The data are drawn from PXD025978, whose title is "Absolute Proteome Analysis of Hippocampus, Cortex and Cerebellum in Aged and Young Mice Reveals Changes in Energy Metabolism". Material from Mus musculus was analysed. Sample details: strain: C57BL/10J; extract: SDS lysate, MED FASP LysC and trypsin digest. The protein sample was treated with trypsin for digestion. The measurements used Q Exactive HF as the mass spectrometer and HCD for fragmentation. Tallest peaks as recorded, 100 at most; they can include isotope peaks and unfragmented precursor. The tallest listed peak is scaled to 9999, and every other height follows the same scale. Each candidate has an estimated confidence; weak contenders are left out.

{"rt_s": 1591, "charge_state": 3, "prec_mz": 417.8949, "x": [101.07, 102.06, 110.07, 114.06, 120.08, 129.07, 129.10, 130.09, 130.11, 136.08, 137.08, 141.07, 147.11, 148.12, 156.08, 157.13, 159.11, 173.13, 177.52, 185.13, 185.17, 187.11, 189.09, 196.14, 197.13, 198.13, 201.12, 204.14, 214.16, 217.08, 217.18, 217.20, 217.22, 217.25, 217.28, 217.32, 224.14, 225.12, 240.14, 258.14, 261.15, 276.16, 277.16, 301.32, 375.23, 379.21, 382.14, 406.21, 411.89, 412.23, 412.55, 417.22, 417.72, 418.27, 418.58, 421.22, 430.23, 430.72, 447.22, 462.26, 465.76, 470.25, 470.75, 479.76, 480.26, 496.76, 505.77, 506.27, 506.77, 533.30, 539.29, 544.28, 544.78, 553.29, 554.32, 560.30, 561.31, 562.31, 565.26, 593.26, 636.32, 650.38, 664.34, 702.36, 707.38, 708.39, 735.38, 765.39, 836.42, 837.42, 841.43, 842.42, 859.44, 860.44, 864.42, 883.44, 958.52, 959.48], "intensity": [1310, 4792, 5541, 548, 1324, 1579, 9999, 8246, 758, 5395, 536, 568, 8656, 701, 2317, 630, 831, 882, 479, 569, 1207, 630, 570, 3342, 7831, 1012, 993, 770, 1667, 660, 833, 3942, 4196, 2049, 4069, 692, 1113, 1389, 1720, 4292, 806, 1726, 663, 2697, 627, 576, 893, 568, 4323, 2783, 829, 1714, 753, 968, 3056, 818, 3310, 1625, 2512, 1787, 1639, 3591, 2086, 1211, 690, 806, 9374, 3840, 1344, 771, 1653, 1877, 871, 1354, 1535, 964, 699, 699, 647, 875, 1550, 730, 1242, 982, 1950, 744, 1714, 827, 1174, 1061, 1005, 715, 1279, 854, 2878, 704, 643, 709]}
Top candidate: QLASRYASVEK
Assignment confidence: 99%
Modified residues: none | Elemental formula: C54H90N16O18 | Calculated mass: 1250.6619 Da | Precursor mass error: +0.8 ppm | Intensity explained: 54% | Bonds covered: 7 of 10 | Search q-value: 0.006 | Observed mass: 1250.663 Da
Ion assignments: a1 at 101.07; immonium E at 102.06; y1-H2O at 129.10; y1-NH3 at 130.09; y1-H2O isotope at 130.11; immonium Y at 136.08; immonium Y isotope at 137.08; y1 at 147.11; y1 isotope at 148.12; LA-CO internal at 157.13; SV-CO internal at 159.11; LA internal at 185.13; SV internal at 187.11; a2 at 214.16; b2-H2O at 224.14; b2-NH3 at 225.12; y2-H2O at 258.14; y2 at 276.16; y2 isotope at 277.16; y3 at 375.23; precursor-H2O+++ at 411.89; precursor-H2O+++ isotope at 412.23; b8-H2O++ at 430.23; b8-NH3++ at 430.72; y4 at 462.26; y8++ at 470.25; y8++ isotope at 470.75; b9-H2O++ at 479.76; b9-H2O++ isotope at 480.26; y9-H2O++ at 496.76; y9++ at 505.77; y9++ isotope at 506.27; y9++ 2nd isotope at 506.77; y5 at 533.30; b5-NH3 at 539.29; b10-H2O++ at 544.28; b10-H2O++ isotope at 544.78; b10++ at 553.29; b6-NH3 at 702.36; b8-H2O at 859.44; b9-H2O at 958.52; b9-NH3 at 959.48